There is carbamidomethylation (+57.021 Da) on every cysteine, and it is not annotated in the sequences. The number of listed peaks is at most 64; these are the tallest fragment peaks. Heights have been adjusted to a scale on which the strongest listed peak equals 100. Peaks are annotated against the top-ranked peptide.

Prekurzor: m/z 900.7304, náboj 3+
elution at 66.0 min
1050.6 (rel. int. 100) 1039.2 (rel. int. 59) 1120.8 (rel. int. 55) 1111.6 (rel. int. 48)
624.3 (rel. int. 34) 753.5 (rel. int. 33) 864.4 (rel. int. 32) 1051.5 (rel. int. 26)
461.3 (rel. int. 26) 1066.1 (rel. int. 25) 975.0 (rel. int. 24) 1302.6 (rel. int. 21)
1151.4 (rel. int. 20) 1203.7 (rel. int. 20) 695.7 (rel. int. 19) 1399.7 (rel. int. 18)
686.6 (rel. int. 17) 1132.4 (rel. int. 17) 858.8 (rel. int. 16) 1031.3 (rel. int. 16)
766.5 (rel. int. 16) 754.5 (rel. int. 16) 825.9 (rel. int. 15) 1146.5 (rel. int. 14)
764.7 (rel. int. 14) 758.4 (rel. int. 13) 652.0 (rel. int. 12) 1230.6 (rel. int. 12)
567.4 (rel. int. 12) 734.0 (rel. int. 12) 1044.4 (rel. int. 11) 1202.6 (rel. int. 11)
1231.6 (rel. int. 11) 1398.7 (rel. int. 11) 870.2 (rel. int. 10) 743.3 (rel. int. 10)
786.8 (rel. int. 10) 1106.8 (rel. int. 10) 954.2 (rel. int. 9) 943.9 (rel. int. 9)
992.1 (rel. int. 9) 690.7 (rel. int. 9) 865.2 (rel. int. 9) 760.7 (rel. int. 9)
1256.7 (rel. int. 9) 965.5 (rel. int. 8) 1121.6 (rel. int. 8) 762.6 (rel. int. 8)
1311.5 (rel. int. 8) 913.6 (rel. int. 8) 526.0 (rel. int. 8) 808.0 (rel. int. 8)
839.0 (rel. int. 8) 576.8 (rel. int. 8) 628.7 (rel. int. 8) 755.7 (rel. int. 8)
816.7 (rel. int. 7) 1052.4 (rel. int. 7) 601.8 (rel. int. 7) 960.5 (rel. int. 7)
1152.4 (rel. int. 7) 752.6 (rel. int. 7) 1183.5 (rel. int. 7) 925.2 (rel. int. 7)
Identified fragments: 461.3 = y4, 624.3 = y5 +Y, 753.5 = y6 +E, 1050.6 = y9 +PTV, 526.0 = y9²⁺, 1151.4 = y10 +T, 1311.5 = y11 +C, 1398.7 = y12 +S, 960.5 = b8, 1031.3 = b9 +A, 1146.5 = b10 +D, 1203.7 = b11 +G, 1302.6 = b12 +V, 652.0 = b12²⁺, 695.7 = b13²⁺ +S, 825.9 = b15²⁺ +CT, 925.2 = b17²⁺ +PT, 1039.2 = b19²⁺ +VE, 1120.8 = b20²⁺ +Y, 686.6 = b13-H2O²⁺, 766.5 = b14-H2O²⁺, 965.5 = b18-H2O²⁺, 1111.6 = b20-H2O²⁺, 754.5 = y6+i, 1051.5 = y9+i, 1152.4 = y10+i
Suggested sequence: CHEGYSLLADGVSCTPTVEYPCGK
Certainty: 99%
PTMs: only the fixed ones | Formula: C114H174N30O40S3 | Calculated monoisotopic mass: 2699.1666 Da | Intensity explained: 59% | Bonds covered: 12 of 23 | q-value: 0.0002 | Source protein: Coagulation factor VII (F7, P08709) | Protein positions: 174-197 | Organism: Homo sapiens | Order not shown by the fragments: C1-L8, P16-T17, P21-K24

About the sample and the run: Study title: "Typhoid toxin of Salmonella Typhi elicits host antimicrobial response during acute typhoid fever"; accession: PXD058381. The sample comes from Homo sapiens. Sample conditions: material: blood plasma, immunodepleted of 14 abundant proteins. Protease: trypsin. Fragmentation by CID; spectra measured on LTQ Orbitrap Elite. Low-resolution MS/MS; allow 0.5 m/z on fragment masses.